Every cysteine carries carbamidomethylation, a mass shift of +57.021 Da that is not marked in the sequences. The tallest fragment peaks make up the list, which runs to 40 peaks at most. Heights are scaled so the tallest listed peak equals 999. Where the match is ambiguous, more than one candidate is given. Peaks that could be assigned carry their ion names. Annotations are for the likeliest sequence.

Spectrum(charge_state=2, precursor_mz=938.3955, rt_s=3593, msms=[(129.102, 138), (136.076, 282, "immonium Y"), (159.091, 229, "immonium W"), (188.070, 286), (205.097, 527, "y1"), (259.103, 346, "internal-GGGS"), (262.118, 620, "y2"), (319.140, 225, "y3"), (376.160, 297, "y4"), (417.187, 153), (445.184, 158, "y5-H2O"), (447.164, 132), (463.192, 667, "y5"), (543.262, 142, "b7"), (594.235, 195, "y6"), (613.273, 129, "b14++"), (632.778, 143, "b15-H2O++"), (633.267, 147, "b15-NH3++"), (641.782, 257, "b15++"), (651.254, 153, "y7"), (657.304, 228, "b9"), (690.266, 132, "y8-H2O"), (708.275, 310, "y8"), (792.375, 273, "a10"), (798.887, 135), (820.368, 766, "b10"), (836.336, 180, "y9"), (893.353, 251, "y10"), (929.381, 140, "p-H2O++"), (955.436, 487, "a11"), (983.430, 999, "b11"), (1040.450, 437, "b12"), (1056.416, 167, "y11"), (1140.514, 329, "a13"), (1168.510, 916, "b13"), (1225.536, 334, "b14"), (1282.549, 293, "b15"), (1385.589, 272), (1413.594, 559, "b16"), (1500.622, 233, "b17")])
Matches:
* GR[Methyl]GGGGSGGYYGQGGMSGGGW (confidence 80%)

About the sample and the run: Taxonomy: Homo sapiens. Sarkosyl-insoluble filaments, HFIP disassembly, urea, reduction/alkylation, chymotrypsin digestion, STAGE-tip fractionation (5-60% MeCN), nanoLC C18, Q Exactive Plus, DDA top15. Experimental condition: material: prefrontal cortex, sarkosyl-insoluble filament extract; clinical group: FTLD-TDP type C; extract: sarkosyl-insoluble, chymotrypsin digest; fraction: 4. Protease for the digest: chymotrypsin. Instrument: Q Exactive Plus (fragmentation by HCD).